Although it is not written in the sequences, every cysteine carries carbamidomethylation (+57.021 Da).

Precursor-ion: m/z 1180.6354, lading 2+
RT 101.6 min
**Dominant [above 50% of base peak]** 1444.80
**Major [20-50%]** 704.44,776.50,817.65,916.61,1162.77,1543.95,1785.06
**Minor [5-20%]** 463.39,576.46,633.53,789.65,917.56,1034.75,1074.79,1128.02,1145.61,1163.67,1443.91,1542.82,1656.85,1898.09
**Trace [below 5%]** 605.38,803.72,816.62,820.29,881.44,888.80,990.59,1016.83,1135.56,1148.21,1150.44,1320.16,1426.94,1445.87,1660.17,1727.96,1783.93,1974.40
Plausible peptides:
  VIHLIGAIVPTTEVTDNAEMTK(+8) (prob. 99%)
Calculated monoisotopic mass: 2359.2548 Da | Precursor error: +0.6 ppm | Bond coverage: 11 of 21 | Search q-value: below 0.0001 | Protein match: D-alanine--D-alanyl carrier protein ligase (dltA, A6QFE3) | Position in protein: 420-441 | Precursor neutral mass: 2359.256 Da
Interpreted peaks:
463.39,b4
576.46,b5
605.38,a6
633.53,b6
704.44,b7
789.65,a8
816.62,y7
817.65,b8
888.80,a9
916.61,b9
917.56,y8
1074.79,y20^2+
1145.61,y10
1443.91,b14
1444.80,y13
1445.87,y13 iso1
1543.95,y14
1656.85,y15
1660.17,b16
1727.96,y16
1785.06,y17
1898.09,y18

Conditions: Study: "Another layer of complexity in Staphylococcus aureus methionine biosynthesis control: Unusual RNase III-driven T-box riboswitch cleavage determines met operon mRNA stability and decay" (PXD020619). The specimen is from Staphylococcus aureus subsp. aureus str. Newman. Protease for the digest: trypsin. For these spectra the fragmentation method was CID. Expect fragment mass errors of up to 0.5 m/z.